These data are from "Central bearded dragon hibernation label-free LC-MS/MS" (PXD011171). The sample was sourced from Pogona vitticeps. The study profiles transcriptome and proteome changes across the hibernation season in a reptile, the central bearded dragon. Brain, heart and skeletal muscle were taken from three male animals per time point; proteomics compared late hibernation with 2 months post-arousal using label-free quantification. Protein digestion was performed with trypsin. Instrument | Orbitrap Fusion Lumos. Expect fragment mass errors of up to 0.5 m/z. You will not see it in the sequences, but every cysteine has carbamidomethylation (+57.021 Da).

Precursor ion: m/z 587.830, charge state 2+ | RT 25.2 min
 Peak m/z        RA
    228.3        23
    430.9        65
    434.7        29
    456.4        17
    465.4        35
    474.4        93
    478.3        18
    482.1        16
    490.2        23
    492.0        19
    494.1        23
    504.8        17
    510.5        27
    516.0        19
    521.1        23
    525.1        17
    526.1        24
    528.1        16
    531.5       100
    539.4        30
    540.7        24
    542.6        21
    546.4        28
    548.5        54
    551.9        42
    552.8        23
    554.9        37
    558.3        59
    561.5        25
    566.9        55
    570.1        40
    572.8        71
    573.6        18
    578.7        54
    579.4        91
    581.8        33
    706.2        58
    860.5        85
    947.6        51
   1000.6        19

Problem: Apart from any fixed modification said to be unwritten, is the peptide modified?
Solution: No, none.

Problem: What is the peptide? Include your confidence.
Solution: LNSPSKGSTKR (firm)

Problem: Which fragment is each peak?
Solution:
531.5  y10(2+)
474.4  y9(2+)
860.5  y8
430.9  y8(2+)
548.5  y5
578.7  precursor-H2O(2+)
947.6  y9
228.3  b2
1000.6  b10

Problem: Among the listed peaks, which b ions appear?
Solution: b2 and b10.

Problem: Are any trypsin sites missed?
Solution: Number missed: 2, directly after K6 and K10.

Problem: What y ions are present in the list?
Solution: y5, y8, y9 and y10.